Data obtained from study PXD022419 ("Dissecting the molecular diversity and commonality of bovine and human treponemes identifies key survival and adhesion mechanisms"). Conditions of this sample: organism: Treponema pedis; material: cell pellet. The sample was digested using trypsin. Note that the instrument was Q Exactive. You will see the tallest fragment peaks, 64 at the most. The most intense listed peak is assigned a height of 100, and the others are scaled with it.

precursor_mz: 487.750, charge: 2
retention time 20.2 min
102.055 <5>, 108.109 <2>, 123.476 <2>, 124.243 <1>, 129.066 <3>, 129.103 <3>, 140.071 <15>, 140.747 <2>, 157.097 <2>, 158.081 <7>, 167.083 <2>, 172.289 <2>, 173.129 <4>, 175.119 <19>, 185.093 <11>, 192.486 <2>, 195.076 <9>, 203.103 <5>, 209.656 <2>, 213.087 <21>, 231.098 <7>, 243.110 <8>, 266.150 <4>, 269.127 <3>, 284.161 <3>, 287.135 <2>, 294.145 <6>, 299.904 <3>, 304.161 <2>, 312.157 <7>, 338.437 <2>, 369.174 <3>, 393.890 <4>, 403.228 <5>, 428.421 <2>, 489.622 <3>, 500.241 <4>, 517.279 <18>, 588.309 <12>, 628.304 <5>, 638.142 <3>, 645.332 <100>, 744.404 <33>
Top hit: ETVGANVER
Confidence in the match: 99%
PTMs: none
Bond coverage: 7 of 8
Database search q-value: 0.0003
Protein: Pyruvate, phosphate dikinase (TPE_0041, S6A7R4)
Position in protein: 14-22
Assignments: 102.055 is a1 | 129.066 is internal GA | 129.103 is internal VG-CO | 157.097 is internal VG | 175.119 is y1 | 203.103 is a2 | 213.087 is b2-H2O | 231.098 is b2 | 243.110 is internal GAN | 287.135 is y2-NH3 | 304.161 is y2 | 312.157 is b3-H2O | 369.174 is b4-H2O | 403.228 is y3 | 500.241 is y4-NH3 | 517.279 is y4 | 588.309 is y5 | 628.304 is y6-NH3 | 645.332 is y6 | 744.404 is y7